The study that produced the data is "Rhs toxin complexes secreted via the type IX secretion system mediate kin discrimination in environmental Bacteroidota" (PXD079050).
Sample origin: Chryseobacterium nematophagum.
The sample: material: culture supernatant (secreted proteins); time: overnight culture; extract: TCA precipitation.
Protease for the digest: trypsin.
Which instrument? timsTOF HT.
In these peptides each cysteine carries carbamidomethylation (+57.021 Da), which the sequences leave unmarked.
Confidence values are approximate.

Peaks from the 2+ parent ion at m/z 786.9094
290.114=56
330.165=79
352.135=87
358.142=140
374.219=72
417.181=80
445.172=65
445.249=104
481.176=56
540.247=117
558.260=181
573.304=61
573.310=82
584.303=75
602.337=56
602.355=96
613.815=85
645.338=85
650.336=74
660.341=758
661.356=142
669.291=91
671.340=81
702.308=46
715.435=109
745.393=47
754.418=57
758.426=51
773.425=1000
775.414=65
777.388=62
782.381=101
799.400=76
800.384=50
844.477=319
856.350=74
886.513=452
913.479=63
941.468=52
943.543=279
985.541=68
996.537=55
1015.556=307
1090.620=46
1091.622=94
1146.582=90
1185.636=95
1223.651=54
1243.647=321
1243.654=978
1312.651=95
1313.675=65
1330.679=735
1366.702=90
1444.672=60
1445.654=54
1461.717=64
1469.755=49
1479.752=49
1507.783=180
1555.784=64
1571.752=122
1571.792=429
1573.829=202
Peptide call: EISPMEIISQAAQR (prob. 99%)
Error: +4.1 ppm; Cleavages seen: 10 of 13; Observed mass: 1571.804 Da; Stretches of unproven order: E1-I2, A12-R14
Ion assignments: 374.219 [y3+], 445.249 [y4+], 573.310 [y5+], 660.341 [y6+], 773.425 [y7+], 886.513 [y8+], 1015.556 [y9+], 1146.582 [y10+], 1243.647 [y11+], 1330.679 [y12+], 330.165 [b3+], 558.260 [b5+], 800.384 [b7+], 913.479 [b8+], 613.815 [y11-NH3++], 1312.651 [y12-H2O+], 540.247 [b5-H2O+], 669.291 [b6-H2O+], 782.381 [b7-H2O+], 358.142 [int. PME], 445.172 [int. SPME], 671.340 [int. PMEIIS]
Probable second peptide in the scan: FGM[Oxidation]EFVELNELVK (2+, m/z 785.90): 352.135 [b3+], 481.176 [b4+], 602.355 [y5+], 715.435 [y6+], 844.477 [y7+], 856.350 [b7+], 943.543 [y8+], 1090.620 [y9+]